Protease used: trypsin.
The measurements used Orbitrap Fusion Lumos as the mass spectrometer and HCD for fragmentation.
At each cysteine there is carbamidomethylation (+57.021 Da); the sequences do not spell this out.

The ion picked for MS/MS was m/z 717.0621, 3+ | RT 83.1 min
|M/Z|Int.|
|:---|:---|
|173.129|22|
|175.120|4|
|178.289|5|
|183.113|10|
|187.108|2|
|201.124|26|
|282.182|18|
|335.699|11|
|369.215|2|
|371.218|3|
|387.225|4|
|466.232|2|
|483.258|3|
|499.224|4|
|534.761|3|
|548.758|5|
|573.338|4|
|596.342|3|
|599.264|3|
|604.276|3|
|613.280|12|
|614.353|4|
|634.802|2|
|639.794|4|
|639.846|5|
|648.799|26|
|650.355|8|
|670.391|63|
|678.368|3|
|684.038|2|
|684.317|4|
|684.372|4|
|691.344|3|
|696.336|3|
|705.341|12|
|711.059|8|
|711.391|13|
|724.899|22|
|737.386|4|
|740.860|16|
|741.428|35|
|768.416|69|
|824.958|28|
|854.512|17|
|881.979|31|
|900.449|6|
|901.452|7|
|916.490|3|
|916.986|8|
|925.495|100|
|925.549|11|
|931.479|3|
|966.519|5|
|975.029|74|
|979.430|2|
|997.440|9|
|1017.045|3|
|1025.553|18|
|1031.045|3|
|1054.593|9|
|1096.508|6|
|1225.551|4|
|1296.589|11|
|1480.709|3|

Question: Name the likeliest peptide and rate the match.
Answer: VTVSNLSGIFQVTEETIRR
How sure: confident

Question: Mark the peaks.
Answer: 925.495 is y16^2 | 975.029 is y17^2 | 768.416 is y13^2 | 881.979 is y15^2 | 824.958 is y14^2 | 201.124 is b2 | 173.129 is a2 | 724.899 is y12^2 | 1025.553 is y18^2 | 282.182 is b3-18 | 711.391 is precursor-17^3 | 183.113 is b2-18 | 916.986 is y16-17^2 | 711.059 is precursor-18^3 | 650.355 is y17^3 | 966.519 is y17-17^2 | 639.846 is y10^2 | 614.353 is b6 | 684.372 is y18^3 13C | 175.120 is y1 | 387.225 is b4 | 1017.045 is y18-17^2 | 916.490 is y16-18^2 | 483.258 is b5-18 | 596.342 is b6-18 | 369.215 is b4-18 | 684.038 is y18^3 | 187.108 is internal-VS
Further peaks fit a co-eluting peptide: GPLDHDGFSAVEAIAPGVIER, charge 3, m/z 717.37; its peaks: 573.338 is y5 | 670.391 is y6 | 741.428 is y7 | 854.512 is y8 | 925.549 is y9 | 997.440 is b10 | 1054.593 is y10 | 1096.508 is b11 | 1225.551 is b12 | 1296.589 is b13 | 1480.709 is b15